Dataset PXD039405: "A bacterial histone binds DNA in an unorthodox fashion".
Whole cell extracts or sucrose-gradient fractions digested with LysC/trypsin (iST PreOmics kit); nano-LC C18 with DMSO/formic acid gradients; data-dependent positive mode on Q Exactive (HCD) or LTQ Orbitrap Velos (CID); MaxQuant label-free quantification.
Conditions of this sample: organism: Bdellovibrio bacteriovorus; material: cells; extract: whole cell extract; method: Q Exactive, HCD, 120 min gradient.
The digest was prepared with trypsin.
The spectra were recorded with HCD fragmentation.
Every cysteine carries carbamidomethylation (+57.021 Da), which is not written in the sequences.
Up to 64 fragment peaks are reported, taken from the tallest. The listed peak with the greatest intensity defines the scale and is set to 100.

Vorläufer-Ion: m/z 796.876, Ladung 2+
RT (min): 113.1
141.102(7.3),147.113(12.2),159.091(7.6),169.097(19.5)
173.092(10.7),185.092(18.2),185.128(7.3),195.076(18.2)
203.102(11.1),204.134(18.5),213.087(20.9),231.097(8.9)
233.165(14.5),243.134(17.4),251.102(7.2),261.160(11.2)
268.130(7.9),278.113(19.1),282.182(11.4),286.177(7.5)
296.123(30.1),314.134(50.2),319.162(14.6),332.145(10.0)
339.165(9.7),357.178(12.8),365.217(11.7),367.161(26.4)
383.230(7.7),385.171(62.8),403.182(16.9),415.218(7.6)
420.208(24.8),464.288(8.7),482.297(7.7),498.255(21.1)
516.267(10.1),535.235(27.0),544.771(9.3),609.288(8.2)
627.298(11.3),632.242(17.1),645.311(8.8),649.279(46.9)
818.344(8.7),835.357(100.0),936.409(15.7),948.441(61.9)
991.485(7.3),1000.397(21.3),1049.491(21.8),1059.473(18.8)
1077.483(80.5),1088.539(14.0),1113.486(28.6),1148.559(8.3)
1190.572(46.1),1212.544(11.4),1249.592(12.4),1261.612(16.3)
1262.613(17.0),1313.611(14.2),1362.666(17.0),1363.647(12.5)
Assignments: [(147.113, "y1 +K"), (204.134, "y2 +G"), (319.162, "y3 +D"), (420.208, "y4 +T"), (535.235, "y5 +D"), (649.279, "y6 +N"), (835.357, "y7 +W"), (948.441, "y8 +I"), (1077.483, "y9 +E"), (1190.572, "y10 +L"), (1261.612, "y11 +A"), (231.097, "b2 +ET"), (332.145, "b3 +T"), (403.182, "b4 +A"), (516.267, "b5 +L"), (645.311, "b6 +E"), (1059.473, "y9-H2O"), (213.087, "b2-H2O"), (314.134, "b3-H2O"), (385.171, "b4-H2O"), (498.255, "b5-H2O"), (627.298, "b6-H2O"), (203.102, "a2"), (173.092, "internal TA"), (185.128, "internal AL"), (243.134, "internal LE"), (286.177, "internal TAL"), (415.218, "internal TALE"), (159.091, "imm. W"), (1262.613, "y11 13C")]
Call: ETTALEIWNDTDGK - confident, 99%
Modified residues: none | Elemental formula: C68H105N17O27 | Intensity explained: 62% | Protein match: cysteine synthase (Bd1710, Q6MMC6) | Residues: 156-169 | Species: Bdellovibrio bacteriovorus